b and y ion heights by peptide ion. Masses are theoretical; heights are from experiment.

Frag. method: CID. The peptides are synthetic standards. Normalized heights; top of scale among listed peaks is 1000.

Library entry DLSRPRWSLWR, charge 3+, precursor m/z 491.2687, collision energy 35
175.119; 230 [y1] | 181.103; 6 [y2^2] | 229.118; 125 [b2] | 236.629; 7 [b4^2] | 237.645; 52 [y3^2] | 281.161; 32 [y4^2]
285.156; 8 [b5^2] | 316.150; 39 [b3] | 361.198; 174 [y2] | 363.206; 384 [b6^2] | 374.200; 38 [y5^2] | 452.251; 128 [y6^2]
456.246; 153 [b7^2] | 472.251; 810 [b4] | 474.282; 373 [y3] | 499.762; 87 [b8^2] | 500.777; 658 [y7^2] | 556.304; 255 [b9^2]
561.314; 325 [y4] | 569.304; 44 [b5] | 578.828; 75 [y8^2] | 622.344; 224 [y9^2] | 649.344; 1000 [b10^2] | 678.886; 21 [y10^2]
725.405; 22 [b6] | 747.394; 474 [y5] | 903.495; 1 [y6] | 911.485; 1 [b7] | 998.517; 5 [b8] | 1000.548; 4 [y7]
1111.601; 11 [b9]

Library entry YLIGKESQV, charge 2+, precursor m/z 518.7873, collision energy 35
246.145; 11 [y2] | 277.155; 570 [b2] | 288.181; 2 [b5^2] | 295.661; 2 [y5^2] | 324.172; 4 [y6^2] | 333.177; 17 [y3]
380.714; 132 [y7^2] | 390.239; 154 [b3] | 396.219; 3 [b7^2] | 437.256; 42 [y8^2] | 447.260; 24 [b4] | 460.248; 233 [b8^2]
462.219; 54 [y4] | 575.355; 42 [b5] | 590.314; 33 [y5] | 647.336; 436 [y6] | 704.398; 25 [b6] | 760.420; 1000 [y7]
791.430; 45 [b7] | 873.504; 21 [y8] | 919.488; 93 [b8]

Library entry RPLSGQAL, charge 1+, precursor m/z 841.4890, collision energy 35
254.161; 206 [b2] | 367.245; 38 [b3] | 454.277; 47 [b4] | 475.251; 32 [y5] | 511.299; 149 [b5] | 588.335; 17 [y6]
639.357; 259 [b6] | 685.388; 483 [y7] | 710.394; 1000 [b7]

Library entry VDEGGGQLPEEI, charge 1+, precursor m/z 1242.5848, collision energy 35
390.187; 2 [y3] | 401.167; 2 [b4] | 458.188; 2 [b5] | 487.240; 157 [y4] | 515.210; 2 [b6] | 600.324; 203 [y5]
643.268; 74 [b7] | 728.383; 95 [y6] | 756.352; 1000 [b8] | 785.404; 25 [y7] | 842.425; 24 [y8] | 853.405; 23 [b9]
899.447; 55 [y9] | 982.448; 147 [b10] | 1028.490; 64 [y10] | 1111.490; 471 [b11] | 1143.516; 9 [y11]

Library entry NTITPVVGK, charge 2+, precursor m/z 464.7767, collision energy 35
147.113; 9 [y1] | 204.134; 52 [y2] | 216.098; 396 [b2] | 250.166; 1 [y5^2] | 303.203; 32 [y3] | 329.182; 270 [b3]
357.231; 25 [y7^2] | 402.271; 3 [y4] | 407.755; 60 [y8^2] | 430.230; 80 [b4] | 499.324; 138 [y5] | 527.282; 2 [b5]
600.372; 918 [y6] | 626.351; 14 [b6] | 713.456; 1000 [y7] | 725.419; 44 [b7] | 782.441; 8 [b8] | 814.503; 7 [y8]

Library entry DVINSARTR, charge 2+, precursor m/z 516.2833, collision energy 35
175.119; 72 [y1] | 215.103; 78 [b2] | 276.167; 31 [y2] | 295.672; 27 [y5^2] | 328.187; 27 [b3] | 352.694; 68 [y6^2]
378.704; 8 [b7^2] | 409.236; 177 [y7^2] | 429.227; 40 [b8^2] | 432.268; 27 [y3] | 442.230; 22 [b4] | 458.770; 1000 [y8^2]
503.305; 80 [y4] | 529.262; 18 [b5] | 590.337; 36 [y5] | 600.299; 12 [b6] | 704.380; 56 [y6] | 756.400; 34 [b7]
817.464; 16 [y7] | 857.448; 55 [b8] | 916.532; 1 [y8]

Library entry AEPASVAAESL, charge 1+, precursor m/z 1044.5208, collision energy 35
298.140; 9 [b3] | 348.177; 3 [y3] | 369.177; 25 [b4] | 419.214; 2 [y4] | 456.209; 14 [b5] | 490.251; 25 [y5]
555.277; 161 [b6] | 589.319; 35 [y6] | 626.314; 335 [b7] | 676.351; 51 [y7] | 697.352; 319 [b8] | 747.388; 2 [y8]
826.394; 1000 [b9] | 844.441; 889 [y9] | 913.426; 687 [b10] | 973.484; 2 [y10]

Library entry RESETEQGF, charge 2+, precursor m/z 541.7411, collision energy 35
166.086; 204 [y1] | 223.108; 494 [y2] | 286.151; 40 [b2] | 302.140; 2 [b5^2] | 351.166; 287 [y3] | 366.662; 36 [b6^2]
373.183; 37 [b3] | 430.691; 101 [b7^2] | 459.202; 589 [b8^2] | 480.209; 113 [y4] | 502.226; 247 [b4] | 581.257; 148 [y5]
603.273; 183 [b5] | 710.299; 14 [y6] | 732.316; 585 [b6] | 797.331; 27 [y7] | 860.374; 1000 [b7] | 917.396; 451 [b8]

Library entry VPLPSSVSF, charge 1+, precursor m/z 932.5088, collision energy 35
310.213; 15 [b3] | 352.187; 6 [y3] | 407.265; 16 [b4] | 439.219; 22 [y4] | 494.297; 27 [b5] | 526.251; 6 [y5]
581.329; 133 [b6] | 623.304; 1000 [y6] | 680.398; 363 [b7] | 736.388; 147 [y7] | 767.430; 142 [b8] | 833.440; 120 [y8]

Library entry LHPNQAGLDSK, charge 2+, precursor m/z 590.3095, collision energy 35
234.145; 146 [y2] | 251.150; 378 [b2] | 260.142; 7 [y5^2] | 331.174; 3 [b6^2] | 348.203; 8 [b3] | 349.172; 7 [y3]
416.227; 7 [b8^2] | 416.712; 7 [y8^2] | 462.246; 8 [b4] | 462.256; 8 [y4] | 465.238; 20 [y9^2] | 517.257; 14 [b10^2]
519.277; 13 [y5] | 533.767; 62 [y10^2] | 661.342; 7 [b6] | 718.363; 8 [b7] | 718.373; 8 [y7] | 831.447; 8 [b8]
832.416; 13 [y8] | 929.469; 1000 [y9] | 946.474; 79 [b9] | 1033.506; 10 [b10] | 1066.528; 1 [y10]

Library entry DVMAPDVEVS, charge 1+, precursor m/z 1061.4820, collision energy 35
334.161; 1 [y3] | 346.143; 7 [b3] | 417.180; 25 [b4] | 433.229; 2 [y4] | 514.233; 23 [b5] | 548.256; 1 [y5]
629.260; 19 [b6] | 645.309; 461 [y6] | 716.346; 191 [y7] | 728.328; 287 [b7] | 847.387; 97 [y8] | 857.371; 414 [b8]
946.455; 3 [y9] | 956.439; 1000 [b9]

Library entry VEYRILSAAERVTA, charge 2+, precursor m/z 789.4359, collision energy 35
229.118; 5 [b2] | 290.171; 2 [y3] | 359.198; 3 [y7^2] | 392.182; 8 [b3] | 431.245; 1 [b7^2] | 446.272; 40 [y4]
459.256; 3 [y9^2] | 502.282; 5 [b9^2] | 548.283; 25 [b4] | 575.315; 8 [y5] | 593.849; 13 [y11^2] | 644.854; 82 [b11^2]
646.352; 35 [y6] | 661.367; 13 [b5] | 675.380; 1000 [y12^2] | 694.388; 27 [b12^2] | 717.389; 39 [y7] | 739.902; 24 [y13^2]
744.912; 204 [b13^2] | 774.451; 57 [b6] | 804.421; 41 [y8] | 861.483; 11 [b7] | 917.505; 54 [y9] | 932.520; 22 [b8]
1003.557; 26 [b9] | 1030.589; 77 [y10] | 1132.600; 54 [b10] | 1186.690; 2 [y11] | 1288.701; 21 [b11] | 1349.754; 1 [y12]
1387.769; 1 [b12]

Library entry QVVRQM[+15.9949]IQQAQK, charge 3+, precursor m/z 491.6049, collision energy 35
147.113; 116 [y1] | 228.134; 91 [b2] | 237.637; 14 [y4^2] | 242.156; 40 [b4^2] | 275.171; 57 [y2] | 301.666; 80 [y5^2]
327.203; 93 [b3] | 346.208; 139 [y3] | 358.208; 113 [y6^2] | 379.703; 37 [b6^2] | 431.726; 121 [y7^2] | 436.245; 80 [b7^2]
474.267; 501 [y4] | 483.304; 160 [b4] | 495.755; 72 [y8^2] | 500.274; 64 [b8^2] | 564.303; 56 [b9^2] | 573.806; 1000 [y9^2]
599.822; 65 [b10^2] | 602.326; 729 [y5] | 611.362; 74 [b5] | 623.340; 961 [y10^2] | 663.851; 78 [b11^2] | 672.874; 119 [y11^2]
715.410; 250 [y6] | 862.445; 15 [y7] | 990.504; 8 [y8]

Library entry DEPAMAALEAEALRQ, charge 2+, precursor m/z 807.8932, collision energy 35
245.077; 18 [b2] | 303.178; 141 [y2] | 342.130; 7 [b3] | 408.714; 1 [y7^2] | 413.167; 11 [b4] | 416.262; 73 [y3]
487.299; 113 [y4] | 536.293; 1 [y10^2] | 544.207; 38 [b5] | 601.814; 5 [y11^2] | 615.244; 53 [b6] | 616.341; 127 [y5]
637.332; 1 [y12^2] | 685.858; 379 [y13^2] | 686.281; 379 [b7] | 687.378; 135 [y6] | 734.859; 1000 [b14^2] | 799.365; 59 [b8]
816.421; 117 [y7] | 928.408; 102 [b9] | 929.505; 113 [y8] | 999.445; 130 [b10] | 1000.542; 132 [y9] | 1071.579; 59 [y10]
1128.488; 128 [b11] | 1199.525; 99 [b12] | 1202.620; 23 [y11] | 1273.657; 7 [y12] | 1312.609; 222 [b13] | 1370.710; 249 [y13]
1468.710; 381 [b14]